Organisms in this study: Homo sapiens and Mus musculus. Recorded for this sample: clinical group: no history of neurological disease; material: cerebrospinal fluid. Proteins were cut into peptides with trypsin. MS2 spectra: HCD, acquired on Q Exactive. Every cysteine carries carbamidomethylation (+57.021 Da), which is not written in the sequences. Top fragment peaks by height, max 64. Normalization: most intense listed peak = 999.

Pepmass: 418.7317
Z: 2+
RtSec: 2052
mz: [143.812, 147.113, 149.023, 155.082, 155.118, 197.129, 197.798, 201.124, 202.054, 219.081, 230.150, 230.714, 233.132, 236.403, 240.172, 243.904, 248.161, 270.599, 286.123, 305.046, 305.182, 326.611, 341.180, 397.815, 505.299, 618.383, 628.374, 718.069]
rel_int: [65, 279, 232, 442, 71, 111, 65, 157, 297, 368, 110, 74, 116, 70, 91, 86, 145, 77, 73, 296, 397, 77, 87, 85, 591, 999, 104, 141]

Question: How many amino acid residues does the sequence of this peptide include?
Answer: Residue count: 7.

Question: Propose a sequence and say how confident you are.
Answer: M[Oxidation]ALKETK (highly likely, 95%)

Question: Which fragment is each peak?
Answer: 618.383 -> y5, 505.299 -> y4, 155.082 -> b2-CH4SO, 219.081 -> b2, 147.113 -> y1, 248.161 -> y2, 230.150 -> y2-H2O

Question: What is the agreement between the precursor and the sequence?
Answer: Theory gives m/z 418.7309; the error is then +1.8 ppm.

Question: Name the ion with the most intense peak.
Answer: The ion observed at m/z 618.383 is y5. It represents the last 5 residues (LKETK), charge 1+.

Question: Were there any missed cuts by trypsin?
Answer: 1 missed, following K4.

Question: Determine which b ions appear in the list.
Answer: b2.